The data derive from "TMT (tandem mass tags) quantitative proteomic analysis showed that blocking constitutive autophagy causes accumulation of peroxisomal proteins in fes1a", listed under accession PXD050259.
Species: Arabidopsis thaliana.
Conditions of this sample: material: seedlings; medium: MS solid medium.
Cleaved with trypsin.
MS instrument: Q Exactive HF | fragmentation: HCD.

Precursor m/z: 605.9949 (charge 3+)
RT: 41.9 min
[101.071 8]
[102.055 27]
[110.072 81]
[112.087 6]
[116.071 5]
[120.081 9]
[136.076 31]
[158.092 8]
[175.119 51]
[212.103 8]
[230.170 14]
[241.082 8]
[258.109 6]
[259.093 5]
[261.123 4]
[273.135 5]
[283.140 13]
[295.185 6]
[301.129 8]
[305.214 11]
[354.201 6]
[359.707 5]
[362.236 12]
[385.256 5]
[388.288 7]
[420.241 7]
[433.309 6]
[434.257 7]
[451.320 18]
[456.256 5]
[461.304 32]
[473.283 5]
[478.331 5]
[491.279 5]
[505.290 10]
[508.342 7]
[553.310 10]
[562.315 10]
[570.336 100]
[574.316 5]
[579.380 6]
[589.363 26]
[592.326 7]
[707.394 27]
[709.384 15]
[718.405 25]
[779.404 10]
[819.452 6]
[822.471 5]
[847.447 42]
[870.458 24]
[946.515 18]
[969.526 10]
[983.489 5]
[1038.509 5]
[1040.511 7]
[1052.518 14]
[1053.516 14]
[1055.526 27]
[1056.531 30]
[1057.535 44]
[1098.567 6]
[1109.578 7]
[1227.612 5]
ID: [+304.2071]-GVQEEVYHPNALR
Match confidence: confident
Modifications: a TMTpro tag on the N-terminus
Molecular formula: C74[13C]7H127N21[15N]2O24
Calculated mass: 1814.9600 Da
Error: +1.6 ppm
Share of listed intensity explained: 67%
Protein: Aquaporin TIP1-2 (TIP1-2, Q41963)
Position in protein: 10-22
Observed mass: 1814.963 Da
Termini: one end was not made by the enzyme
Stretches of unproven order: N10-L12
Peak identities: 570.34 y5 | 110.07 immonium H | 175.12 y1 | 847.45 b5 | 461.30 b2 | 136.08 immonium Y | 102.06 immonium E | 707.39 y6 | 589.36 b3 | 718.41 b4 | 870.46 y7 | 946.52 b6 | 283.14 int. PNA | 362.24 b1 | 305.21 cleaved tag | 553.31 y5-NH3 | 969.53 y8 | 101.07 immonium Q | 301.13 int. YH | 158.09 y1-NH3 | 241.08 int. EE-H2O | 212.10 int. PN | 1109.58 b7 | 354.20 y6++ | 112.09 immonium R-NH3 | 258.11 int. QE | 819.45 a5 | 433.31 a2 | 1098.57 y9 | 259.09 int. EE | 473.28 y4 | 456.26 y4-NH3 | 273.14 int. YH-CO | 1227.61 y10